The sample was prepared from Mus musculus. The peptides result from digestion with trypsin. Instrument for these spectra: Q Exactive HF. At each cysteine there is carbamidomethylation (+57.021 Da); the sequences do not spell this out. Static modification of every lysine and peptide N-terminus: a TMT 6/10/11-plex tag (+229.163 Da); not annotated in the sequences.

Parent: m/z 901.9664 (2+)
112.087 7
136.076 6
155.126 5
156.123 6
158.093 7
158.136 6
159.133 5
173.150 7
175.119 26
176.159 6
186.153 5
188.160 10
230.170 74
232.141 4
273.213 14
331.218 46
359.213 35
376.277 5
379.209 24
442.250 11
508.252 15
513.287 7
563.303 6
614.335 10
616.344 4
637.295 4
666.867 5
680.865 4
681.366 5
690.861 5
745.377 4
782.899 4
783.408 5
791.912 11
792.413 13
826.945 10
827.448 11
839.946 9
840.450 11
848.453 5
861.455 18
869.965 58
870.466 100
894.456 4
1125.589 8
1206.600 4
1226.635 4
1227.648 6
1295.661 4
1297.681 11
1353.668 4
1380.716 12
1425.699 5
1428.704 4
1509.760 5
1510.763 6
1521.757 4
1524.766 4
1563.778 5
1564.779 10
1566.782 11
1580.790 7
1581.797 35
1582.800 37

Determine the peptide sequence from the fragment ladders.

The precursor is at m/z 901.9664, its charge is 2+, and its neutral mass is 1801.918 Da.

y series, read from the C-terminus, beginning at water plus a proton (19.018):
y1 175.119: +156.101 = R
y2 232.141: +57.022 = G
y3 379.209: +147.068 = F
y4 508.252: +129.043 = E
y5 637.295: +129.043 = E
y7 1125.589: +488.294 = a gap that could be K(+229.16) + M
y8 1226.635: +101.046 = T
y9 1297.681: +71.046 = A
Subtract the last y ion from the whole peptide (MH+): 505.24 = a gap that could be E + M(+15.99), after taking off the terminal +229.16

From these steps alone: [gap 505.24]AT[gap 488.294]EEFGR.

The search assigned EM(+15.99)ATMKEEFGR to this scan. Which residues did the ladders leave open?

- (+229.16)-EM(+15.99): calculated 505.241, observed 505.24
- MK(+229.16): calculated 488.298, observed 488.294
Total: 1801.911 Da calculated, 1801.918 Da from the precursor.

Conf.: confident, 99%
Annotation: imm. R-17 (112.087); y1-17 (158.093); y1 (175.119); tag ion (230.170); y2 (232.141); a1 (331.218); b1 (359.213); y3 (379.209); b2-64 (442.250); y4 (508.252); b3-64 (513.287); y7^2+ (563.303); b4-64 (614.335); y5 (637.295); b5-64 (745.377); prec-64^2+ (869.965); prec-64^2+ isotope (870.466); y7 (1125.589); y8 (1226.635); y8 isotope (1227.648); y9 (1297.681); y10-64 (1380.716)